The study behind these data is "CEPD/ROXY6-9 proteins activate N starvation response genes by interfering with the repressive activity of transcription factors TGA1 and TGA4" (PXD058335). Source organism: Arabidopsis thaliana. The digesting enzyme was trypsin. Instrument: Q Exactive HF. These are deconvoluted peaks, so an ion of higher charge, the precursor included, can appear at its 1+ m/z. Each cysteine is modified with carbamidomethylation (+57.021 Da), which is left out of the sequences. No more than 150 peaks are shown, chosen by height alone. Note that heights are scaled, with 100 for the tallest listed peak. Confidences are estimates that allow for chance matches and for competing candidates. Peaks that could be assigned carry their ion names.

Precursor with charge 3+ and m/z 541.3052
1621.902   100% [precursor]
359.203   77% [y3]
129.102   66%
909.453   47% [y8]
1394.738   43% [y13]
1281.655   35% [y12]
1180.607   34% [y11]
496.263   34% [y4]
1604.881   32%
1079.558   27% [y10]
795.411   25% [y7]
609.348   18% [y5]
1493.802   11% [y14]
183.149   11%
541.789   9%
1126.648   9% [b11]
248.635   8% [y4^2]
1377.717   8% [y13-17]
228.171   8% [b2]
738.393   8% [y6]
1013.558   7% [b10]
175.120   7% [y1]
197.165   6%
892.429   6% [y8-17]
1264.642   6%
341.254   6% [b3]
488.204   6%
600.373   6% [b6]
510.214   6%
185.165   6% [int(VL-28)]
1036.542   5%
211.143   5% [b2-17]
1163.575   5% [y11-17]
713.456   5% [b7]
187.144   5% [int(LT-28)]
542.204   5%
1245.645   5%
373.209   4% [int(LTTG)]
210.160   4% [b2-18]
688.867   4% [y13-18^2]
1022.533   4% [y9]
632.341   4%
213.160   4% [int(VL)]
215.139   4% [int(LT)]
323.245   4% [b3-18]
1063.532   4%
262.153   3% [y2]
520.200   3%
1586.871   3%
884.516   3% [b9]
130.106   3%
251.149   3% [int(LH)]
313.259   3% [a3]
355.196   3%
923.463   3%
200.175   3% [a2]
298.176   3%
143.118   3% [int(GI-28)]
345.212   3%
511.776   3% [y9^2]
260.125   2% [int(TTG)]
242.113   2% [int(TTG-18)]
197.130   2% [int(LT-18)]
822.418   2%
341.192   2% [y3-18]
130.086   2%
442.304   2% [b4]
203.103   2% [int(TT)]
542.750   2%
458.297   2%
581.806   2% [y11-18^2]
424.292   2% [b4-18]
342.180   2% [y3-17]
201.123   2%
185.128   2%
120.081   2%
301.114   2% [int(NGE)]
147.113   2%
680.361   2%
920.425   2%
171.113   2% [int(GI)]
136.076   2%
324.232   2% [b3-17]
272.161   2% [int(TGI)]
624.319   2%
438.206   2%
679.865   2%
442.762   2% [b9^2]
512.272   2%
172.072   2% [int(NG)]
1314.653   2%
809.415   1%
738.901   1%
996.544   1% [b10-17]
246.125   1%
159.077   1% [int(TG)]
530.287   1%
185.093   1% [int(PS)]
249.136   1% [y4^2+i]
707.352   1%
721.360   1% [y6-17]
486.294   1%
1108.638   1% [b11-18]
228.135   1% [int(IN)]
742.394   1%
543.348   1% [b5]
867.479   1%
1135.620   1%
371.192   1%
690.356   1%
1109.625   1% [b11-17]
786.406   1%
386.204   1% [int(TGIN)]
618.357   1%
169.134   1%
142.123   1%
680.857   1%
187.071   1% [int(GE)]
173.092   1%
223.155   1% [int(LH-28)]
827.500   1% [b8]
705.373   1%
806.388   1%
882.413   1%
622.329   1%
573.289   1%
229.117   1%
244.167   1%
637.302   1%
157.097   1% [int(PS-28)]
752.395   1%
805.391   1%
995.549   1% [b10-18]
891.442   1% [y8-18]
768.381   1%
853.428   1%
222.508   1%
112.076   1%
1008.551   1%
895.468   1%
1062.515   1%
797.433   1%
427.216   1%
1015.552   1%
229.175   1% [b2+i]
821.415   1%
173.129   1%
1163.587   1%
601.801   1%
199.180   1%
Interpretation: KVLTTGINGELHPSR 99%
PTMs: none | Formula: C70H120N22O22 | Observed mass: 1620.894 Da | Order taken from the database: none